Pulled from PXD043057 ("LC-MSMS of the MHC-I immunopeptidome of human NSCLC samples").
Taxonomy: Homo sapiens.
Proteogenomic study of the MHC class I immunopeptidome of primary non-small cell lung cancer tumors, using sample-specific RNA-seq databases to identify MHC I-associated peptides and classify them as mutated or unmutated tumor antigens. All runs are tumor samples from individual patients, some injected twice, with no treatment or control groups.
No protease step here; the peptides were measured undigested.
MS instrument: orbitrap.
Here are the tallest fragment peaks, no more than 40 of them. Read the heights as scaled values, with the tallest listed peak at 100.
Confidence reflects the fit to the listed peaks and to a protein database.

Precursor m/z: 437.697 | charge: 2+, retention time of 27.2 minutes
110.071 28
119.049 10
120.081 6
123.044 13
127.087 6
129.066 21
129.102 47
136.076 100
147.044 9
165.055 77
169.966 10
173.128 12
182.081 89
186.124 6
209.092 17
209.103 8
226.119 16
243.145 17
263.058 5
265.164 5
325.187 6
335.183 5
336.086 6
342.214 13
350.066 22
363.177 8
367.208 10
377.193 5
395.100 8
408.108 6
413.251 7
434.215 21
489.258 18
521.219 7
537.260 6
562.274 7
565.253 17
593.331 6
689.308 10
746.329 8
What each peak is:
  182.08 y1 +Y
  521.22 y4 +HAM
  689.31 y6 +PA
  746.33 y7 +G
  129.07 b2 +GA
  562.27 b7
  226.12 int. AGP
  363.18 int. GPAH
  377.19 int. PAHA
  110.07 imm. H
  136.08 imm. Y
Candidate: GAGPAHAMY (0.99)
Chemical formula: C38H55N11O11S; Theoretical neutral mass: 873.3803 Da; Explained intensity: 43%; Backbone bonds with an ion: 5 of 8; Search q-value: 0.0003; Protein: Mitoferrin-1 (SLC25A37, Q9NYZ2); Position in protein: 113-121; Neutral mass: 873.379 Da